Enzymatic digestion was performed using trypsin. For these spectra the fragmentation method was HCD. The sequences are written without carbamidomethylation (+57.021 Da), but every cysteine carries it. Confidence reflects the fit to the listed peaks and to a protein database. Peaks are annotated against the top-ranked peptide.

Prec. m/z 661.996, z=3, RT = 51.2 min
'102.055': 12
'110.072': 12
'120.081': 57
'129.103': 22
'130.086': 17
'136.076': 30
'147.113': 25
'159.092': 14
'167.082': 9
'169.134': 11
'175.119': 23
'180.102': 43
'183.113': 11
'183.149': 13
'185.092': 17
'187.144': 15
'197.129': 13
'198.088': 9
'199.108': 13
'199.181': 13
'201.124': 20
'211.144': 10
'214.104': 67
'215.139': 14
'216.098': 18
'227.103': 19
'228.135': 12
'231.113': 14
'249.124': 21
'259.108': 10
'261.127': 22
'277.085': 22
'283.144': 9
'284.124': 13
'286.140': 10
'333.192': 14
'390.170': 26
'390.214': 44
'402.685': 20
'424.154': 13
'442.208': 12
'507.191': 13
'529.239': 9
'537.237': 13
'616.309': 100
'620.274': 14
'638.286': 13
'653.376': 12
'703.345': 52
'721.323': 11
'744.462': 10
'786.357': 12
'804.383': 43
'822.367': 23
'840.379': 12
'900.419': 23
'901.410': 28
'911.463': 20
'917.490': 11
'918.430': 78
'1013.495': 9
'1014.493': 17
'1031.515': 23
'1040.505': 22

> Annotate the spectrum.
- 102.055: E immonium
- 120.081: F immonium
- 129.103: y1-H2O
- 130.086: y1-NH3
- 147.113: y1
- 159.092: W immonium
- 167.082: SP-H2O internal
- 185.092: SP internal
- 187.144: TL-CO internal
- 197.129: b2-CH4SO
- 198.088: NT-H2O internal
- 199.108: PE-CO internal
- 215.139: TL internal
- 216.098: NT internal
- 227.103: PE internal
- 228.135: LN internal
- 231.113: FT-H2O internal
- 249.124: FT internal
- 261.127: b2
- 277.085: M[+15.9949]E internal
- 284.124: PEG internal
- 286.140: TSP internal
- 333.192: y2
- 390.170: b3
- 390.214: y3
- 424.154: M[+15.9949]EF internal
- 537.237: b4
- 616.309: y5
- 620.274: b5-H2O
- 638.286: b5
- 703.345: y6
- 721.323: b6-H2O
- 804.383: y7
- 822.367: b7-H2O
- 840.379: b7
- 900.419: y8-H2O
- 901.410: y8-NH3
- 918.430: y8
- 1014.493: y9-NH3
- 1031.515: y9

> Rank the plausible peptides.
IM[+15.9949]EFTTTLLNTSPEGWK
Posterior probability: 0.99

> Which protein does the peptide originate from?
DNA-dependent protein kinase catalytic subunit (PRKDC, P78527, Homo sapiens), residues 1341 to 1357.